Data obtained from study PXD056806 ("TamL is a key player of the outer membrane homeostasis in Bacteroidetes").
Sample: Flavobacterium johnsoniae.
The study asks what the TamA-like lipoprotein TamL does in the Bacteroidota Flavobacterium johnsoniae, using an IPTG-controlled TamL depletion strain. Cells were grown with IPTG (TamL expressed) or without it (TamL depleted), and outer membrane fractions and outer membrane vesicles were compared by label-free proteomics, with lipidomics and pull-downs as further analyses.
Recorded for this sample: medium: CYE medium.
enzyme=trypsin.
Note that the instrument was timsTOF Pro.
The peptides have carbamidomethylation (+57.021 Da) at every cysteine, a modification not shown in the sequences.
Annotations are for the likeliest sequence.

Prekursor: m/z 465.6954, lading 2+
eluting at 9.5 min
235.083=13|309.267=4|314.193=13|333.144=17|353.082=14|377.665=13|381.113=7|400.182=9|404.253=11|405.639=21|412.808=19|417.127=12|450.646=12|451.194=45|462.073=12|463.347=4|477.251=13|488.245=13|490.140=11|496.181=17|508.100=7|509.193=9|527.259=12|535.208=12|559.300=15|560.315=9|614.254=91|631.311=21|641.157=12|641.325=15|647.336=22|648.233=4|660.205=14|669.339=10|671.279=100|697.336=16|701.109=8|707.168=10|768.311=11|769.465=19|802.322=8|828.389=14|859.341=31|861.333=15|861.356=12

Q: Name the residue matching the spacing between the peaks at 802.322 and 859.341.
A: The gap amounts to 57.019; the matching residue is glycine (G) at residue mass 57.021.

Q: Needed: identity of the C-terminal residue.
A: K, that is, lysine.

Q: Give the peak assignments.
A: 451.194 (y4); 614.254 (y5 +Y); 671.279 (y6 +G); 802.322 (y7 +M); 859.341 (y8 +G)

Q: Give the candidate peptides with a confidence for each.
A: AGMGYCGSK
Assignment confidence: 99%

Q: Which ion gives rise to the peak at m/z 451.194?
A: The ion at m/z 451.194 is y4, corresponding to the last 4 residues (CGSK), charge 1+.

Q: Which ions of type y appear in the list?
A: y4, y5, y6, y7 and y8.

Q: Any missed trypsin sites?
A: Zero.